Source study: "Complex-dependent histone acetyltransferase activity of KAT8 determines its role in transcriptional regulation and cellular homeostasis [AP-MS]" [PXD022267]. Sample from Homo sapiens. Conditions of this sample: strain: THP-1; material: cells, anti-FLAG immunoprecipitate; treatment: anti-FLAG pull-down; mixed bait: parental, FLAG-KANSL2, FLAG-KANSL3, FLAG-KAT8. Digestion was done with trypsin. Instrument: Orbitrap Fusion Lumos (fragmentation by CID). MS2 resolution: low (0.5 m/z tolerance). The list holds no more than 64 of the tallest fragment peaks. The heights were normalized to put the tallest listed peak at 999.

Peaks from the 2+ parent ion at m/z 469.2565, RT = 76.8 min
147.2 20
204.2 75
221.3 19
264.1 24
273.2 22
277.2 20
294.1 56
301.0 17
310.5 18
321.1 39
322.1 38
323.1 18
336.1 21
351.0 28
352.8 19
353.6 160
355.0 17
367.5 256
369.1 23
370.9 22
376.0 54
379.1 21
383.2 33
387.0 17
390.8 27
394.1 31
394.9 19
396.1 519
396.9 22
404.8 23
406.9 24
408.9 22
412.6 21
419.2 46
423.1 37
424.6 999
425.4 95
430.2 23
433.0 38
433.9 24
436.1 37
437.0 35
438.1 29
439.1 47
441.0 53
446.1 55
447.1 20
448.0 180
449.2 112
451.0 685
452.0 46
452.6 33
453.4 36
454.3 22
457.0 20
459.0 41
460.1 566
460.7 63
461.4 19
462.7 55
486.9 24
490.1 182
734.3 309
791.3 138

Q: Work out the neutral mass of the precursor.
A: M = (m/z − 1.00728) × 2 = 936.498 Da.

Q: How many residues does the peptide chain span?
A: The peptide is 7 residues long.

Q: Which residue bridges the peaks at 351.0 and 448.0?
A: The gap is 97.0, which matches proline (P), residue mass 97.1.

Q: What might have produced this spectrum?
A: [+304.2071]-ANPFGGA (confidence 98%)

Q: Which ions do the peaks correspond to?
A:
351.0	y4
448.0	y5
376.0	b1
490.1	b2
734.3	b4
791.3	b5
460.1	precursor-H2O 2+

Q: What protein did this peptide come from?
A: Small ribosomal subunit protein uS12 (RPS23, P62266), residues 38 to 44.

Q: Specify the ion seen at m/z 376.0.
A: That peak, m/z 376.0, is b1: the first residue (A), charge 1+.

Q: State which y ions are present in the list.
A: y4 and y5.

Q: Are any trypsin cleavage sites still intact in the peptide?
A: Zero.